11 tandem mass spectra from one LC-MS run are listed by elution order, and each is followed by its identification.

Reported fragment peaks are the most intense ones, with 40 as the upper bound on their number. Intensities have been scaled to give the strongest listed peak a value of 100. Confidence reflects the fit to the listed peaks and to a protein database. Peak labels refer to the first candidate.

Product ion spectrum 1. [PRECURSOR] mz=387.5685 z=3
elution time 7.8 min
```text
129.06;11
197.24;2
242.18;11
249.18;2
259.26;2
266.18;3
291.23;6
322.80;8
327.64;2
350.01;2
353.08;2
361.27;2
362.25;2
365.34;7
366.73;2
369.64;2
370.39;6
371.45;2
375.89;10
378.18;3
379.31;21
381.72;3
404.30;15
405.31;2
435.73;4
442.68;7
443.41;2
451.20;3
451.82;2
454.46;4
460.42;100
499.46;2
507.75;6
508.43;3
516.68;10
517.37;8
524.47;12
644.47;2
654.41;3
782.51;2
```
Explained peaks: [(291.23, "y(3) +GSK"), (404.30, "y(4) +I"), (517.37, "y(5) +I"), (654.41, "y(6) +H"), (327.64, "y(6)(2+)"), (782.51, "y(7) +Q"), (460.42, "y(8)(2+) +H"), (524.47, "y(9)(2+) +K"), (242.18, "b(2) +LK"), (644.47, "b(5) +HQH"), (322.80, "b(5)(2+)"), (435.73, "b(7)(2+) +II"), (507.75, "b(9)(2+) +GS"), (129.06, "y(1)-H2O"), (361.27, "b(3)-H2O"), (362.25, "b(3)-NH3"), (379.31, "b(3) or b(6)(2+)"), (405.31, "y(4)+i")]
Proposed peptide: LKHQHIIGSK
Match confidence: very high
Other possibilities: -
Modified residues: none; Share of listed intensity explained: 73%; Residues the ladder does not order: G8-S9

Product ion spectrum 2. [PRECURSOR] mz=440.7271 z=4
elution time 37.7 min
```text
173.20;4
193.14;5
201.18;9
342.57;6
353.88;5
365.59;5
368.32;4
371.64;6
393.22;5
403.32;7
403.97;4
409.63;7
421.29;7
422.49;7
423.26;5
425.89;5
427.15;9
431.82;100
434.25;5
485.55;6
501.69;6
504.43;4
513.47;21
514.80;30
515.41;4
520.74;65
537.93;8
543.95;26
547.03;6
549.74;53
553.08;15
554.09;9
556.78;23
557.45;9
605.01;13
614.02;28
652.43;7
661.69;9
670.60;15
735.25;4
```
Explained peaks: [(431.82, "y(8)(2+)"), (513.47, "y(9)(2+) +Y"), (556.78, "y(10)(2+) +S"), (614.02, "y(11)(2+) +N"), (670.60, "y(12)(2+) +I"), (520.74, "y(14)(3+) +GY"), (549.74, "y(15)(3+) +S"), (201.18, "b(2) +LS"), (421.29, "b(4) +GY"), (735.25, "b(7) +INS"), (605.01, "y(11)-H2O(2+)"), (173.20, "a(2)"), (661.69, "y(12)-H2O(2+) or y(12)-NH3(2+)")]
Proposed peptide: LSGYINSYGVHSIHGR
Match confidence: very high
Other possibilities: -
Modified residues: none; Share of listed intensity explained: 62%; Residues the ladder does not order: G3-Y4, G9-R16

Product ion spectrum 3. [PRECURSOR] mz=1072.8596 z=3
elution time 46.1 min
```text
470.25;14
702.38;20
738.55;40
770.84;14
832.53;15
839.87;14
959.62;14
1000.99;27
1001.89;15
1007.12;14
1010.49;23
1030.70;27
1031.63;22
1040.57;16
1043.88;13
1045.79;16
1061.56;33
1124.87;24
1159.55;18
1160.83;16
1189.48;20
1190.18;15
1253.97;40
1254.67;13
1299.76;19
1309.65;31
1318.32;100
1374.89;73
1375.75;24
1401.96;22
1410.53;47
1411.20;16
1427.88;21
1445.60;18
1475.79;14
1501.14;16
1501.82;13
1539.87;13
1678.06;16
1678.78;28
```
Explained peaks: [(702.38, "y(6)"), (959.62, "y(8) +QE"), (1030.70, "y(9) +A"), (1159.55, "y(10) +E"), (1475.79, "y(13) +TSQ"), (738.55, "y(13)(2+)"), (1678.06, "y(15) +SD"), (839.87, "y(15)(2+)"), (1045.79, "y(19)(2+)"), (1124.87, "y(21)(2+) +AS"), (1189.48, "y(22)(2+) +E"), (1253.97, "y(23)(2+) +E"), (1445.60, "y(27)(2+)"), (470.25, "b(5)"), (1040.57, "b(10)"), (1539.87, "b(15)"), (770.84, "b(15)(2+)"), (1031.63, "y(9)+i")]
Proposed peptide: AQQAAIKEEASANNLSDTSQEAQEVQEAKK
Match confidence: high
Other possibilities: -
Modified residues: none; Share of listed intensity explained: 38%; Residues the ladder does not order: A1-Q3, I6-K7, A12-L15, S16-D17, T18-Q20, Q23-E24, V25-K30

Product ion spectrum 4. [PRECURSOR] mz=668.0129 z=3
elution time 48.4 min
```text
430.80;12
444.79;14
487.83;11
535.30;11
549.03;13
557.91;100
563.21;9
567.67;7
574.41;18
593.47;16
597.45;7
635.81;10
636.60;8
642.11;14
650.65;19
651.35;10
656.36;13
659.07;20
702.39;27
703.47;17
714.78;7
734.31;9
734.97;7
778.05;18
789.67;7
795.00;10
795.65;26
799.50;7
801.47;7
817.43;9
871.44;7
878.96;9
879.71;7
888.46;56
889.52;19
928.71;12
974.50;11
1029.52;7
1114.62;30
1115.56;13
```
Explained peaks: [(574.41, "y(6)"), (702.39, "y(7) +Q"), (801.47, "y(8) +V"), (593.47, "y(12)(2+)"), (734.31, "y(15)(2+) +PAN"), (778.05, "y(16)(2+) +S"), (535.30, "b(5)"), (817.43, "b(8) +PAN"), (714.78, "b(14)(2+)"), (878.96, "b(18)(2+)"), (928.71, "b(19)(2+) +V"), (444.79, "b(9)(2+) or y(9)(2+)"), (549.03, "b(11)-H2O(2+) or y(11)-H2O(2+)"), (557.91, "y(11)(2+) or b(11)(2+)"), (650.65, "y(13)(2+) or b(13)(2+)"), (888.46, "y(9) or b(9)"), (1114.62, "y(11) or b(11)")]
Proposed peptide: YKGVSPANAPESVQDAAAVK
Match confidence: very high
Other possibilities: -
Modified residues: none; Share of listed intensity explained: 59%; Residues the ladder does not order: Y1-V4, P6-N8, A9-S12, D15-A18

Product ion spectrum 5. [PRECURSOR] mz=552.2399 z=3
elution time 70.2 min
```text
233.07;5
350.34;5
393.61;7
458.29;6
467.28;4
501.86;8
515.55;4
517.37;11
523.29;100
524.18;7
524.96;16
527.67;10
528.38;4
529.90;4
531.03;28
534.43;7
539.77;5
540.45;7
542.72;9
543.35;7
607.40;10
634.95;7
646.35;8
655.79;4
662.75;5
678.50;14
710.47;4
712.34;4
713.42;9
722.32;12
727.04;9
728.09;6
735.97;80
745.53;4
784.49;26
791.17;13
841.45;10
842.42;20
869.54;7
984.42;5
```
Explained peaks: [(607.40, "y(5)"), (722.32, "y(6) +D"), (869.54, "y(7) +F"), (984.42, "y(8) +D"), (634.95, "y(10)(2+) +HF"), (678.50, "y(11)(2+) +S"), (735.97, "y(12)(2+) +D"), (784.49, "y(13)(2+) +P"), (523.29, "y(13)(3+)"), (393.61, "b(7)(2+)"), (467.28, "b(8)(2+) +F"), (524.96, "b(9)(2+) +D"), (662.75, "b(11)(2+) +M(+15.99)E"), (727.04, "y(12)-H2O(2+)"), (517.37, "y(13)-H2O(3+)"), (458.29, "b(8)-H2O(2+)"), (710.47, "b(12)-H2O(2+)")]
Proposed peptide: SPDSHFDFDM(+15.99)ELAK
Match confidence: very high
Other possibilities: -
Modified residues: oxidation on M10; Share of listed intensity explained: 63%; Residues the ladder does not order: H5-F6, M10-E11, L12-K14

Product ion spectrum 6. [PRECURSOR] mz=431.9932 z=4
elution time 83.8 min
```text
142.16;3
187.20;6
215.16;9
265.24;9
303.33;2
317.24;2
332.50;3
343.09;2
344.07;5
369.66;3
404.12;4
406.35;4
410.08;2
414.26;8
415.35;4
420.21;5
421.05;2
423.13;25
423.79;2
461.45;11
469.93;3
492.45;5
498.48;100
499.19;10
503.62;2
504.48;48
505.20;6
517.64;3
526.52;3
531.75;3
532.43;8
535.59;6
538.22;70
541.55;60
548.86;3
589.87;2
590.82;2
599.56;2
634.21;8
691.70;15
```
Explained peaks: [(303.33, "y(2) +KR"), (265.24, "y(4)(2+) +II"), (498.48, "y(8)(2+)"), (548.86, "y(9)(2+) +T"), (423.13, "y(11)(3+) +GL"), (691.70, "y(12)(2+) +D"), (461.45, "y(12)(3+)"), (504.48, "y(13)(3+) +E"), (538.22, "y(14)(3+) +T"), (215.16, "b(2) +LT"), (344.07, "b(3) +E"), (541.55, "b(10)(2+)"), (187.20, "a(2)")]
Proposed peptide: LTEDGLTHTLDIIKR
Match confidence: very high
Other possibilities: -
Modified residues: none; Share of listed intensity explained: 77%; Residues the ladder does not order: G5-L6, H8-L10, K14-R15

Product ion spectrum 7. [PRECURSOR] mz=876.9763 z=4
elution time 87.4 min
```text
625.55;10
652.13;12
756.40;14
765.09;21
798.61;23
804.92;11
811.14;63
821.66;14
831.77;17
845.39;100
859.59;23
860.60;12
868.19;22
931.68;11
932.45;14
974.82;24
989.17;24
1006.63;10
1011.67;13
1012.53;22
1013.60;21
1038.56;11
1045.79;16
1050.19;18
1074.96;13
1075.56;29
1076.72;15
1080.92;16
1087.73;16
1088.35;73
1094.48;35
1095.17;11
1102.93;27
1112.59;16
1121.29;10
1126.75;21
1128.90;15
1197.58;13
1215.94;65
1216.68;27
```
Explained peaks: [(1112.59, "y(10)"), (625.55, "y(11)(2+) +H"), (868.19, "y(16)(2+)"), (932.45, "y(17)(2+) +E"), (989.17, "y(18)(2+) +L"), (1045.79, "y(19)(2+) +I"), (1102.93, "y(21)(2+) +GG"), (1215.94, "y(23)(2+) +PE"), (811.14, "y(23)(3+)"), (1075.56, "b(9)"), (765.09, "b(14)(2+)"), (821.66, "b(15)(2+) +L"), (1128.90, "b(21)(2+)"), (1197.58, "b(22)(2+) +H"), (1088.35, "b(30)(3+)"), (1076.72, "b(9)+i")]
Proposed peptide: KHQKPTQLNPEGGILETEAAIHVSNVQLLDPK
Match confidence: high
Other possibilities: -
Modified residues: none; Share of listed intensity explained: 47%; Residues the ladder does not order: K1-N9, P10-E11, T17-I21, V23-D30, P31-K32

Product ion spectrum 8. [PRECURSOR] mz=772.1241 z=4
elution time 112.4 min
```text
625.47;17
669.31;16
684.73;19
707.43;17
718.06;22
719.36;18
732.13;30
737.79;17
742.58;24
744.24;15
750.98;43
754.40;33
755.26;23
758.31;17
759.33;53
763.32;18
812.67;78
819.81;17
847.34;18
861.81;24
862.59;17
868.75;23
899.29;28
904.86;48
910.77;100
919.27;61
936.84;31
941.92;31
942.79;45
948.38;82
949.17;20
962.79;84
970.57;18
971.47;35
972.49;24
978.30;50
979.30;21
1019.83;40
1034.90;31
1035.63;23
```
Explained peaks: [(861.81, "y(15)(2+)"), (919.27, "y(16)(2+) +N"), (962.79, "y(17)(2+) +S"), (1019.83, "y(18)(2+) +N"), (948.38, "y(25)(3+)"), (625.47, "b(12)(2+)"), (732.13, "b(14)(2+) +NV"), (847.34, "b(16)(2+) +DD"), (1035.63, "y(9)-H2O"), (812.67, "y(14)(2+) or y(7)")]
Proposed peptide: DGAINKGDYNNSNVDDLINQLNHTVDVK
Match confidence: high
Other possibilities: -
Modified residues: none; Share of listed intensity explained: 34%; Residues the ladder does not order: D1-A3, I4-N10, L17-K28

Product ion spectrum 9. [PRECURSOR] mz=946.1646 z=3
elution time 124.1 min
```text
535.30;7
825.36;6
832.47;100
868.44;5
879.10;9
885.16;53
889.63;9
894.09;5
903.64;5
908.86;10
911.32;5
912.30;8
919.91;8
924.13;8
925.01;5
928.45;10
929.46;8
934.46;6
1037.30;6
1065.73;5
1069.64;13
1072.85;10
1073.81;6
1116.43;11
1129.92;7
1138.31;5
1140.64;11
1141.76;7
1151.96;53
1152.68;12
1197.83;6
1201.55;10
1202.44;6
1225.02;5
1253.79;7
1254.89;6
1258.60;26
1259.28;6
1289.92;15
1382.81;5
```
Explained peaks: [(1069.64, "y(9)"), (1140.64, "y(10) +A"), (1253.79, "y(11) +L"), (1382.81, "y(12) +E"), (1037.30, "y(18)(2+)"), (1072.85, "y(19)(2+) +A"), (1116.43, "y(20)(2+) +S"), (1151.96, "y(21)(2+) +A"), (1201.55, "y(22)(2+) +V"), (1258.60, "y(23)(2+) +N"), (908.86, "y(25)(3+) +AH"), (535.30, "b(5)"), (1141.76, "y(10)+i"), (1254.89, "y(11)+i")]
Proposed peptide: IAHNVASASVLDYLELADEHSIVELK
Match confidence: high
Other possibilities: -
Modified residues: none; Share of listed intensity explained: 36%; Residues the ladder does not order: A2-H3, S9-L14, D18-K26

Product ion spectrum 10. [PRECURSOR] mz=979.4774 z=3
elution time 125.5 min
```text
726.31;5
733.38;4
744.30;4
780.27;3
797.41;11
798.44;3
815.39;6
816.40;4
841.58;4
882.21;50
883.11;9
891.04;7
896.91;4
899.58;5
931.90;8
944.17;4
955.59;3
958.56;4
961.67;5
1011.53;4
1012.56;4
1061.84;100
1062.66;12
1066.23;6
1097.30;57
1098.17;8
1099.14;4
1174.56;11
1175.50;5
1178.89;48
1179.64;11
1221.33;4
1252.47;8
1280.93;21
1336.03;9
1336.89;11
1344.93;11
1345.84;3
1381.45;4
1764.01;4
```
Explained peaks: [(899.58, "y(8)"), (1012.56, "y(9) +L"), (882.21, "y(16)(2+)"), (931.90, "y(17)(2+) +V"), (1061.84, "y(19)(2+) +PY"), (1097.30, "y(20)(2+) +A"), (1178.89, "y(21)(2+) +Y"), (1252.47, "y(22)(2+) +F"), (1280.93, "y(23)(2+) +G"), (1344.93, "y(24)(2+) +Q"), (896.91, "y(24)(3+)"), (744.30, "b(6)"), (815.39, "b(7) +A"), (1174.56, "b(10) +PYV"), (726.31, "b(6)-H2O"), (797.41, "b(7)-H2O"), (1336.03, "y(24)-H2O(2+) or b(24)-H2O(2+)"), (816.40, "b(7)+i"), (1175.50, "b(10)+i")]
Proposed peptide: TM(+15.99)QGFYAPYVPGWDTHGLPIEQALTK
Match confidence: high
Other possibilities: -
Modified residues: oxidation on M2; Share of listed intensity explained: 76%; Residues the ladder does not order: T1-M2, P8-Y9, P11-G17, P19-K26

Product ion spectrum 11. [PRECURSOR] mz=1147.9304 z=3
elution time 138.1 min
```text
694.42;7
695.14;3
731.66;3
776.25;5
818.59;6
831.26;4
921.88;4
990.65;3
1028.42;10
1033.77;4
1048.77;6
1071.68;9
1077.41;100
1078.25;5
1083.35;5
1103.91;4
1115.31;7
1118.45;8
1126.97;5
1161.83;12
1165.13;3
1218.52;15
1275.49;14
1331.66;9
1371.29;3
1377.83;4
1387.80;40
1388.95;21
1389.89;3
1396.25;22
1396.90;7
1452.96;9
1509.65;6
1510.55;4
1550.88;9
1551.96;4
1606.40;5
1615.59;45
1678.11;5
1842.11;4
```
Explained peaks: [(731.66, "y(7)"), (818.59, "y(8) +S"), (1387.80, "y(13)"), (694.42, "y(13)(2+)"), (1550.88, "y(14) +Y"), (776.25, "y(14)(2+)"), (1118.45, "y(20)(2+)"), (1218.52, "y(22)(2+) +IS"), (1331.66, "y(24)(2+) +LI"), (1509.65, "y(27)(2+) +NIE"), (1115.31, "y(30)(3+) +NPN"), (1377.83, "b(13)"), (1028.42, "b(18)(2+)"), (831.26, "y(15)-H2O(2+)"), (990.65, "b(9)-NH3"), (1161.83, "y(11) or y(21)(2+)"), (1388.95, "y(13)+i"), (1551.96, "y(14)+i")]
Proposed peptide: VNPNNIELIISAVKEEQYPETELSEVALSGR
Match confidence: high
Other possibilities: -
Modified residues: none; Share of listed intensity explained: 39%; Residues the ladder does not order: N2-N4, N5-E7, I10-S11, A12-V13, K14-Q17, P19-L23, E25-R31

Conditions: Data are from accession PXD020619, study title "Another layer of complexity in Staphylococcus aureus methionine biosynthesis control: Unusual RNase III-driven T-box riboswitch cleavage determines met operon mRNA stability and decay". Source organism: Staphylococcus aureus subsp. aureus str. Newman. Conditions of this sample: strain: Newman; material: cells; medium: chemically defined medium without methionine; treatment: methionine addition after methionine deprivation; dose: 10 mM methionine; time: 60 min after methionine addition; method: Orbitrap Elite, label-free. The digest was prepared with trypsin. Fragmentation by CID. Fragments were measured at unit resolution, so match them within 0.5 m/z.